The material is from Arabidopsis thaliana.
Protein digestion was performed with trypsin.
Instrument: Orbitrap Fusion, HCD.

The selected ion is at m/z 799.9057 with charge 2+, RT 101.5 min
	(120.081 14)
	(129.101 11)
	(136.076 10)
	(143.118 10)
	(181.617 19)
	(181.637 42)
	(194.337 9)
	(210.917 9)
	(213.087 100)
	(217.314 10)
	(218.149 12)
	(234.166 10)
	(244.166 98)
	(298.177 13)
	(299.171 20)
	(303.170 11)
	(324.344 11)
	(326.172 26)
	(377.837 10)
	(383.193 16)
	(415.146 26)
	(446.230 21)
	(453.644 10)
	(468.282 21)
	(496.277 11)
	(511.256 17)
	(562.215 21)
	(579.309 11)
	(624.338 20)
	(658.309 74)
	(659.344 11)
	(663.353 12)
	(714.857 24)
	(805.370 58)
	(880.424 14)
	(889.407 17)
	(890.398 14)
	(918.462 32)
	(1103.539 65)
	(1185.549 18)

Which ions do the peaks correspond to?
imm. F (120.081), y1-H2O (129.101), a2 (143.118), internal-PD (213.087), y2 (244.166), internal-IGQ (299.171), internal-LPD (326.172), b4 (383.193), internal-PDSD (415.146), y4 (446.230), a5 (468.282), b5 (496.277), internal-PDIGQ (511.256), internal-PDIGQI (624.338), y6 (658.309), b7-H2O (663.353), y13^2 (714.857), y7 (805.370), y8 (918.462), y10 (1103.539)

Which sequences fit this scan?
GLPDIGQIFPDSDPK (confidence 99%)

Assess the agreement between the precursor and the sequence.
The m/z calculates to 799.9067, so the error is -1.2 ppm.

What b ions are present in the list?
b4 and b5.

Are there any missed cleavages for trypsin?
Zero missed sites.

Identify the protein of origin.
2-C-methyl-D-erythritol 2,4-cyclodiphosphate synthase, chloroplastic (ISPF, Q9CAK8), residues 127 to 141 (not unique: other genes encoding it, 2).